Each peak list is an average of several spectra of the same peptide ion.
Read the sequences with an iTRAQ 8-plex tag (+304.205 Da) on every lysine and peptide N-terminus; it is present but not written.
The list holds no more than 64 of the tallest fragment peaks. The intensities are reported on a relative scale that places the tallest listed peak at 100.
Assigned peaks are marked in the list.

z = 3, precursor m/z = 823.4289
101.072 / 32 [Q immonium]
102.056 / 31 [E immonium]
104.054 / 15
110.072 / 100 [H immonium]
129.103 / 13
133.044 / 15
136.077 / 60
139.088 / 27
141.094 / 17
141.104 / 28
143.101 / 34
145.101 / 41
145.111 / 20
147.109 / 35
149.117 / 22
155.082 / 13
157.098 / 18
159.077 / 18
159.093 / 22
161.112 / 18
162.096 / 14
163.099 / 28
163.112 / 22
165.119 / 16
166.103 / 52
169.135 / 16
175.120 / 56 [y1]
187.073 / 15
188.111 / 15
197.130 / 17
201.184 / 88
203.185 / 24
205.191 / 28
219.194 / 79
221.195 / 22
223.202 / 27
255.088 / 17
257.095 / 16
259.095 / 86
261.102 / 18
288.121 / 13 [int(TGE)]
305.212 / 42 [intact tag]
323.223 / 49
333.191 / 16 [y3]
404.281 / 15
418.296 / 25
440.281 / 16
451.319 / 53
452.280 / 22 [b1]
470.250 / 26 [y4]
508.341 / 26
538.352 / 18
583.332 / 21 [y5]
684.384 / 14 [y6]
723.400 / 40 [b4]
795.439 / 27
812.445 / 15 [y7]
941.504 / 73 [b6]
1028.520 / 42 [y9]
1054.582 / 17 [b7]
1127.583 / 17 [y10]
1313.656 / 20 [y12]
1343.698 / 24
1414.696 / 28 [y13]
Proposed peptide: FGVDAFITGEVSEQTIHSAR
ID confidence: 0.99
Modified residues: only the fixed ones
Chemical formula: C102[13C]7H170N29[15N]O35
Calculated monoisotopic mass: 2467.2650 Da
Bonds covered: 13 of 19
Source protein: GTP cyclohydrolase 1 type 2 homolog (ybgI, P0AFP6)
Position in protein: 185-204

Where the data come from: Source organism: Escherichia coli. Spectra were acquired by HCD fragmentation.